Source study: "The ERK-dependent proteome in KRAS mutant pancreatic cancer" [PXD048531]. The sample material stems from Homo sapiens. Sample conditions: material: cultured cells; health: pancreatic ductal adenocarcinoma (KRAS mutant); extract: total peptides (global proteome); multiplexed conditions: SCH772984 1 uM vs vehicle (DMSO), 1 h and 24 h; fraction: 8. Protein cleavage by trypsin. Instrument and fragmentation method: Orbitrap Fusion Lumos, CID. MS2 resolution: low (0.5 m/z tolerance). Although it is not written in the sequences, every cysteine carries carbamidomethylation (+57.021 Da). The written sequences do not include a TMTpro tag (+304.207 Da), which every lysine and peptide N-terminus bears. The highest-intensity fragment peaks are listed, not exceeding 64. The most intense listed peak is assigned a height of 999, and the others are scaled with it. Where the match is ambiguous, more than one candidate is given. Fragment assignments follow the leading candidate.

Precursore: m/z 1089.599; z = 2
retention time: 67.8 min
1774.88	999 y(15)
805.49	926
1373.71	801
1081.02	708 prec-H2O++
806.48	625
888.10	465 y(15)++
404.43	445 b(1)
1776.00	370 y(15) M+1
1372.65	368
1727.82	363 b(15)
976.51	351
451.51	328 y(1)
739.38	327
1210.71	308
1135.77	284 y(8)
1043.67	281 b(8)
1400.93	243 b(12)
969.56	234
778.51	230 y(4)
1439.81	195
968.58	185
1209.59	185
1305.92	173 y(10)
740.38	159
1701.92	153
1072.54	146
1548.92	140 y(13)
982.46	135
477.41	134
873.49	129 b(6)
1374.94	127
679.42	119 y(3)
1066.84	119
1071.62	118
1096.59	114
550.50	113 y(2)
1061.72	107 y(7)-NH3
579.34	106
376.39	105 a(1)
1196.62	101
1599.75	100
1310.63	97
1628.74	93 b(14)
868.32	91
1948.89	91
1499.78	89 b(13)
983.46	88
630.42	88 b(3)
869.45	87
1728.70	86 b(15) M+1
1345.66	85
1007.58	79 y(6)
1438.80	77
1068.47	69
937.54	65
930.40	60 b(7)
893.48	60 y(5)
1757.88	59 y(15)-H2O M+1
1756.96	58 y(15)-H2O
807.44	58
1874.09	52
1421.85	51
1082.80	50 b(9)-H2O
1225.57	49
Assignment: VPEGGEGIGANDVEVK - very strong
Elemental formula: C82[13C]14H158N20[15N]4O32
Theoretical neutral mass: 2177.1825 Da
Bond coverage: 11 of 15
Organism: Homo sapiens